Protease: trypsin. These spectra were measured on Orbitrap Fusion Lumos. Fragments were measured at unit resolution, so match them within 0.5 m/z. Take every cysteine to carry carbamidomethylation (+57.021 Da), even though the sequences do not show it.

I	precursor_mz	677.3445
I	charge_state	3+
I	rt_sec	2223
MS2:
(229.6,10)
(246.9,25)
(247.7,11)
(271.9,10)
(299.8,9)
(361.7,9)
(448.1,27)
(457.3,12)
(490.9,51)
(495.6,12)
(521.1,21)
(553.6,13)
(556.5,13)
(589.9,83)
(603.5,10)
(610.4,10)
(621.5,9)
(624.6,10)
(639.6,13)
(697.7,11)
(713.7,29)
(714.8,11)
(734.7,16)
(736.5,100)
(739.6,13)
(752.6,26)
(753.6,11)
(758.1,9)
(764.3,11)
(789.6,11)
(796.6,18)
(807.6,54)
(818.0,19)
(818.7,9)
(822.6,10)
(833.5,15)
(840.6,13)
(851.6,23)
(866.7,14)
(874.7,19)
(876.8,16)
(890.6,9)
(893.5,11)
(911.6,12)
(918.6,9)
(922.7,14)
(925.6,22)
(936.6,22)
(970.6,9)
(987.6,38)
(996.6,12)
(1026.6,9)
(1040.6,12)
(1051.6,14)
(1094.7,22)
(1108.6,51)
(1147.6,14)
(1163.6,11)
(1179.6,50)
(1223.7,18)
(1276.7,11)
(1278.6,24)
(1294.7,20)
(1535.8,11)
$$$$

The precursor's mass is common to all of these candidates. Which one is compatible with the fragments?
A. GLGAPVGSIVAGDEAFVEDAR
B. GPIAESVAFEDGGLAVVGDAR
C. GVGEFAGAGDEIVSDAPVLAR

A fits best. Matched b and y ions stand at 21 for A, 2 for B and 3 for C.

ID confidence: 99%
Peaks accounted for: 736.5 y6, 807.6 y7, 936.6 y8, 1051.6 y9, 1108.6 y10, 1179.6 y11, 589.9 y11 2+, 1278.6 y12, 1535.8 y15, 818.0 y16 2+, 866.7 y17 2+, 752.6 b9, 851.6 b10, 922.7 b11, 1094.7 b13, 1223.7 b14, 1294.7 b15, 918.6 y8-H2O, 621.5 b8-H2O, 603.5 b14-H2O 2+, 753.6 b9 isotope